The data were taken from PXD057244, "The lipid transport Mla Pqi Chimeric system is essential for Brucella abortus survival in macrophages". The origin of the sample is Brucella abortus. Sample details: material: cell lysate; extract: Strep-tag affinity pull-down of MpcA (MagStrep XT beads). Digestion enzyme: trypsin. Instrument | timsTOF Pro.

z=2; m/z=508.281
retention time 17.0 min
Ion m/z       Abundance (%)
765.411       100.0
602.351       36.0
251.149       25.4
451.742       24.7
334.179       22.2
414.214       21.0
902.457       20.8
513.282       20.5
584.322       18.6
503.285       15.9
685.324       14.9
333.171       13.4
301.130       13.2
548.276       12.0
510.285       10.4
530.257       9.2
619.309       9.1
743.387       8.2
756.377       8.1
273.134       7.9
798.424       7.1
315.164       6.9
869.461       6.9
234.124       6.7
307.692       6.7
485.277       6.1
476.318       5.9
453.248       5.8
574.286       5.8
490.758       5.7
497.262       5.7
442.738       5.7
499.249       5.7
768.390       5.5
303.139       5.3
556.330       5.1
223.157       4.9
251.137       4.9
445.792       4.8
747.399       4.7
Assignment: LHYVAVDAK [0.99]
Elemental formula: C47H74N12O13
Monoisotopic mass: 1014.5498 Da
Intensity explained: 68%
Cleavages seen: 8 of 8
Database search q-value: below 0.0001
Species: Brucella abortus
Fragment matches: 333.171 = y(3) +DAK, 503.285 = y(5) +AV, 602.351 = y(6) +V, 765.411 = y(7) +Y, 902.457 = y(8) +H, 451.742 = y(8)^2+, 251.149 = b(2) +LH, 414.214 = b(3) +Y, 513.282 = b(4) +V, 584.322 = b(5) +A, 798.424 = b(7) +VD, 869.461 = b(8) +A, 315.164 = y(3)-18, 485.277 = y(5)-18, 747.399 = y(7)-18, 442.738 = y(8)-18^2+, 223.157 = a(2), 273.134 = int(HY-28), 301.130 = int(HY)